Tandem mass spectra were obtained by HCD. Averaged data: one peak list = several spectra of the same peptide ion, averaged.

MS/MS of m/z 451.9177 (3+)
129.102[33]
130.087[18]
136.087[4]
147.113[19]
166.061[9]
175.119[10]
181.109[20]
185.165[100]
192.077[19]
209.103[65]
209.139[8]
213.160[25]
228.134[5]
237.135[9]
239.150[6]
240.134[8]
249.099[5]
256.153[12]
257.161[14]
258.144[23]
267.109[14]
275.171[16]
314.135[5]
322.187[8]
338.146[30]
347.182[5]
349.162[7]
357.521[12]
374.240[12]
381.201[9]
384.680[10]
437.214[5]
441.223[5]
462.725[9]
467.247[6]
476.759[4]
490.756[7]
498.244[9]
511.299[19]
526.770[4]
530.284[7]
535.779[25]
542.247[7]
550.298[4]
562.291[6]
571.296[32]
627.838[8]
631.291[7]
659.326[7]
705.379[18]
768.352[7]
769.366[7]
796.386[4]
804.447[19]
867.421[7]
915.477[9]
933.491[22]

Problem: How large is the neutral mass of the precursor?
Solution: 1352.731 Da, i.e. (m/z − 1.00728) × 3.

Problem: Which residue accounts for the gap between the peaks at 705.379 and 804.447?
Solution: A gap of 99.068 fits valine (V), residue mass 99.068.

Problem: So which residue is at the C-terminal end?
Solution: K (lysine).

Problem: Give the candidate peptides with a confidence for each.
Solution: VIAHEVGHHVQK
Match probability: 99%

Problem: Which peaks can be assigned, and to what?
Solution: 129.102 y1-H2O, 130.087 y1-NH3, 147.113 y1, 181.109 internal AH-CO, 185.165 a2, 209.103 internal AH, 209.139 internal HV-CO, 213.160 b2, 228.134 internal VQ, 237.135 internal HV, 249.099 internal HE-H2O, 256.153 y4++, 257.161 y2-H2O, 258.144 y2-NH3, 267.109 internal HE, 275.171 y2, 322.187 internal IAH, 338.146 internal AHE, 357.521 y9+++, 374.240 y3, 381.201 y10+++, 437.214 internal AHEV, 467.247 y8++, 490.756 b9++, 511.299 y4, 526.770 y9-H2O++, 535.779 y9++, 550.298 b5, 562.291 y10-H2O++, 571.296 y10++, 627.838 y11++, 705.379 y6, 804.447 y7, 915.477 y8-H2O, 933.491 y8